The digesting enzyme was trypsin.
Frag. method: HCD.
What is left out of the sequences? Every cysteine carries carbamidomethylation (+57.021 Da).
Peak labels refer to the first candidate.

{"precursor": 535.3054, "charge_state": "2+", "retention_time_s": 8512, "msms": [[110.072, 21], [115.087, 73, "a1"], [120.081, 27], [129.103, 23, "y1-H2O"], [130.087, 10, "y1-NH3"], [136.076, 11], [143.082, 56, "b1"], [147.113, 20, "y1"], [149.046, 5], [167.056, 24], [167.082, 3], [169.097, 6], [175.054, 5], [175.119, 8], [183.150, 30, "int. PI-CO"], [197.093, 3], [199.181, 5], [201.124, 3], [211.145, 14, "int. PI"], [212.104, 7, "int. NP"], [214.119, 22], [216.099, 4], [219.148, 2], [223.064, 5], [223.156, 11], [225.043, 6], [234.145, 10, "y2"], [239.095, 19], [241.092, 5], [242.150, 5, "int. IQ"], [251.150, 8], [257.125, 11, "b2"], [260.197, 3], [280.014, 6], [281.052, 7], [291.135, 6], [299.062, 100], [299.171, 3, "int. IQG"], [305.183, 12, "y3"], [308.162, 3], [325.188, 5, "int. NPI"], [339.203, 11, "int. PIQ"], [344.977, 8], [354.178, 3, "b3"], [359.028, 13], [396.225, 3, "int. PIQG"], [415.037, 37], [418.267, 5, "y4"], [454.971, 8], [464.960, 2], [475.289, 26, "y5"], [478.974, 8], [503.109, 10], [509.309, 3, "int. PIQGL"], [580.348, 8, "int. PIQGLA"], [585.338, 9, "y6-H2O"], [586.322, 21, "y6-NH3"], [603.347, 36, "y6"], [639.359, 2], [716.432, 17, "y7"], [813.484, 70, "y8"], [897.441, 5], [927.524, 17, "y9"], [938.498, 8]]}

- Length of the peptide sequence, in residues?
  Residue count: 10.

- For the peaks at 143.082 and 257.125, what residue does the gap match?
  The gap amounts to 114.043; the matching residue is asparagine (N) at residue mass 114.043.

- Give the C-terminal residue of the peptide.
  K, lysine.

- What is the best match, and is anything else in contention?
  [Carbamyl]-VNPIQGLASK
How sure: firm, 99%

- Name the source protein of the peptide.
  Cytochrome c oxidase subunit 4 isoform 1, mitochondrial (COX4I1, P13073), residues 150 to 159.